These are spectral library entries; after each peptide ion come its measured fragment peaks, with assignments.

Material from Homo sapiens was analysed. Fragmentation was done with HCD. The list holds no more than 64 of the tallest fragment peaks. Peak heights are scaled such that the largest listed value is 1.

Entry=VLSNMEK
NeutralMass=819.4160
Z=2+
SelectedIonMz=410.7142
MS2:
116.070 ... 0.012; 120.081 ... 0.172; 122.081 ... 0.074
129.065 ... 0.021; 129.102 ... 0.087 <y(1)-H2O>; 130.086 ... 0.021 <y(1)-NH3>
136.075 ... 0.019; 145.097 ... 0.013; 147.112 ... 0.051 <y(1)>
171.148 ... 0.015; 173.128 ... 0.010; 175.118 ... 0.040
185.164 ... 0.568 <a(2)>; 199.144 ... 0.015; 202.082 ... 0.106
213.104 ... 0.019; 213.123 ... 0.407; 213.158 ... 0.127 <b(2)>
240.133 ... 0.019; 258.143 ... 0.079 <y(2)-H2O>; 261.089 ... 0.037
276.156 ... 0.086 <y(2)>; 295.011 ... 0.323; 295.993 ... 0.011
297.153 ... 0.012 <internal LSN-H2O>; 305.990 ... 0.191; 315.163 ... 0.018 <internal LSN>
327.077 ... 0.698; 333.121 ... 0.063 <internal SNM>; 337.019 ... 0.073
346.642 ... 0.012; 347.650 ... 0.012; 369.124 ... 0.854
370.205 ... 0.014; 401.708 ... 0.012 <precursor-H2O^2>; 407.195 ... 0.106 <y(3)>
421.076 ... 0.010; 428.284 ... 0.011; 429.209 ... 0.020
434.170 ... 0.020; 444.153 ... 0.011; 445.138 ... 0.017
462.162 ... 0.058 <internal SNME>; 517.771 ... 0.015; 521.237 ... 0.042 <y(4)>
530.200 ... 0.011; 545.213 ... 0.070; 547.223 ... 0.071
566.296 ... 0.048; 590.257 ... 0.038 <y(5)-H2O>; 591.237 ... 0.013 <y(5)-NH3>
608.269 ... 1.000 <y(5)>; 618.246 ... 0.019; 641.300 ... 0.018
692.283 ... 0.117; 694.288 ... 0.039; 703.338 ... 0.051 <y(6)-H2O>
721.352 ... 0.397 <y(6)>; 721.477 ... 0.014; 848.437 ... 0.016
Chance of being right: 0.99

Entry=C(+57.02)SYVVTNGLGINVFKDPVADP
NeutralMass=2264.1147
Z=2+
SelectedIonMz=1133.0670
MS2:
116.071 ... 0.231 <y(1)>; 129.103 ... 0.194; 133.043 ... 0.101 <a(1)>
136.076 ... 0.333 <imm(Y)>; 159.092 ... 0.103; 169.134 ... 0.140 <internal PV-CO>
175.120 ... 0.116; 197.129 ... 0.152 <internal PV>; 213.088 ... 0.185 <y(2)-H2O>
221.176 ... 0.179; 230.060 ... 0.085 <b(2)-H2O>; 231.098 ... 0.126 <y(2)>
248.071 ... 0.274 <b(2)>; 268.166 ... 0.121 <internal PVA>; 276.172 ... 0.099 <internal FK>
312.156 ... 0.234 <internal DPV>; 350.172 ... 0.122 <internal SYV>; 376.195 ... 0.088
383.140 ... 0.103 <a(3)>; 383.193 ... 0.517 <y(4)-H2O>; 393.124 ... 0.611 <b(3)-H2O>
411.134 ... 1.000 <b(3)>; 420.137 ... 0.143; 482.208 ... 0.279 <a(4)>
498.220 ... 0.174; 498.258 ... 0.218 <y(5)>; 510.203 ... 0.688 <b(4)>
513.285 ... 0.098; 581.277 ... 0.097 <a(5)>; 604.313 ... 0.095
609.271 ... 0.179 <b(5)>; 626.315 ... 0.180; 741.380 ... 0.134 <y(7)>
750.270 ... 0.098; 773.385 ... 0.240; 774.418 ... 0.153
872.454 ... 0.097; 888.448 ... 0.144 <y(8)>; 943.386 ... 0.093
944.523 ... 0.120; 959.424 ... 0.166; 960.410 ... 0.520
980.498 ... 0.117; 986.495 ... 0.189; 988.514 ... 0.146
1059.552 ... 0.089; 1101.560 ... 0.161 <y(10)>; 1156.600 ... 0.162
1159.614 ... 0.172; 1182.555 ... 0.184; 1206.617 ... 0.147
1258.680 ... 0.101; 1271.666 ... 0.176 <y(12)>; 1295.641 ... 0.101
1305.688 ... 0.515; 1326.715 ... 0.116; 1366.677 ... 0.113
1440.752 ... 0.114; 1441.773 ... 0.141 <y(14)>; 1541.802 ... 0.170
1640.871 ... 0.097; 1656.864 ... 0.116 <y(16)>; 1767.880 ... 0.116 <b(16)>
1982.973 ... 0.116
Chance of being right: 0.99